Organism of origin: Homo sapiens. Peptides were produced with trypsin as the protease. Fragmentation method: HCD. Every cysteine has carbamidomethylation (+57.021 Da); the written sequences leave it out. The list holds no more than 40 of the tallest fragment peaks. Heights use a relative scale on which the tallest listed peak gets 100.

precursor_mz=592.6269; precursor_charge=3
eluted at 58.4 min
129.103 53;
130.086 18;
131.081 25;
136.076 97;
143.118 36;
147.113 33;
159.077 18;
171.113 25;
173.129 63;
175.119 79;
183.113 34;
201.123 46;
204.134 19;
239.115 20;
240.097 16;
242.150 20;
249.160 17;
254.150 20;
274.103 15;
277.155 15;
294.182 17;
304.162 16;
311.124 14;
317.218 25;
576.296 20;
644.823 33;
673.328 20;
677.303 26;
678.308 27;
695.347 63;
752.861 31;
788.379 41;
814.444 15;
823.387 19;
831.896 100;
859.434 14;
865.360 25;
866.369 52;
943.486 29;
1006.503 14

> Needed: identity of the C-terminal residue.
Residue: arginine (R).

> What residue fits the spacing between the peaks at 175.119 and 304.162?
Here the gap is 129.043, a match for glutamate (E) with its residue mass of 129.043.

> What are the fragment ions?
831.896 (y14^2); 175.119 (y1); 695.347 (y11^2); 173.129 (a2); 201.123 (b2); 788.379 (y13^2); 183.113 (b2-H2O); 644.823 (y10^2); 752.861 (y12^2); 131.081 (SA-CO internal); 576.296 (y9^2); 673.328 (y5-NH3); 239.115 (TH internal); 254.150 (b3-H2O); 823.387 (y14-NH3^2); 159.077 (SA internal); 304.162 (y2); 274.103 (SAD internal); 859.434 (y7-NH3); 1006.503 (y8-NH3)

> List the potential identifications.
ISADTHQFSVTERER
Probability correct: 0.99

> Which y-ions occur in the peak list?
y1, y2, y9, y10, y11, y12, y13 and y14.

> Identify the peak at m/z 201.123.
m/z 201.123 represents b2, namely the first 2 residues (IS), charge 1+.

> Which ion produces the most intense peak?
m/z 831.896 corresponds to y14^2, i.e. the last 14 residues (SADTHQFSVTERER), charge 2+.